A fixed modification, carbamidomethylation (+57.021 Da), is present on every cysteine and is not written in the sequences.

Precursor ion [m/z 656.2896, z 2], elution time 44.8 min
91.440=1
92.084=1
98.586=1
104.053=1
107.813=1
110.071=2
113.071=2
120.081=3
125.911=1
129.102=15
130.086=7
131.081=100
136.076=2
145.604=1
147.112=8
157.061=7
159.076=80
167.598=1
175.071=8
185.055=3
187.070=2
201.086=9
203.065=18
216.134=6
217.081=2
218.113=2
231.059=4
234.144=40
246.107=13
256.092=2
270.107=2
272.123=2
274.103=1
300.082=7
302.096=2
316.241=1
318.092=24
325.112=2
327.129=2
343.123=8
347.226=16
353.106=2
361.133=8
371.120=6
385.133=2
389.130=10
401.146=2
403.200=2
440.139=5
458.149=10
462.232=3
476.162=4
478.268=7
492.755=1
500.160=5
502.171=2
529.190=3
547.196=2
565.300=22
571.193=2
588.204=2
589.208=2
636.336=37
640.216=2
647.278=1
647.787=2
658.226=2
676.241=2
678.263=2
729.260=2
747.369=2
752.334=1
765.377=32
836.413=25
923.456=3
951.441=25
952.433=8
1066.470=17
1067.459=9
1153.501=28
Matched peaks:
104.053: Imm-M
129.102: y1-18
130.086: y1-17
131.081: a2
147.112: y1
159.076: b2
175.071: internal-SD-28
185.055: internal-SD-18
187.070: internal-DA
201.086: internal-AE
203.065: internal-SD
216.134: y2-18
218.113: a3
231.059: internal-DD
234.144: y2
246.107: b3
256.092: internal-ASD-18
272.123: internal-AEA
274.103: internal-ASD
300.082: internal-SDD-18
302.096: internal-DDA
318.092: internal-SDD
343.123: b4-18
347.226: y3
361.133: b4
389.130: internal-ASDD
403.200: internal-ASMI
458.149: b5-18
476.162: b5
478.268: y4
529.190: b6-18
547.196: b6
565.300: y5
636.336: y6
647.278: prec-18^2+
658.226: b7-18
676.241: b7
729.260: b8-18
747.369: y7-18
765.377: y7
836.413: y8
951.441: y9
1066.470: y10
1153.501: y11
Peptide: SASDDAEASMISK (confidence 0.99)
PTMs: none
Calculated monoisotopic mass: 1310.5660 Da
Mass error: -1.0 ppm
From protein: Cullin-1 (CUL1, Q13616)
Protein positions: 479-491
Precursor neutral mass: 1310.565 Da

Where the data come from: The origin of the sample is Homo sapiens. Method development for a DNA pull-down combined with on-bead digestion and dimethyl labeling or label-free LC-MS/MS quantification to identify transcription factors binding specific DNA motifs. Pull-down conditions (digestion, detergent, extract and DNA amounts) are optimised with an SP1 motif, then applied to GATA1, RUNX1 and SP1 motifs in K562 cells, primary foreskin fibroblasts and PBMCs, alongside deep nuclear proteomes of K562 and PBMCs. Sample details: strain: K562; treatment: none (nuclear proteome); extract: nuclear extract, FASP digest; method: label-free, SAX fractionation; fraction: SAX pH 8. Fragmentation | HCD.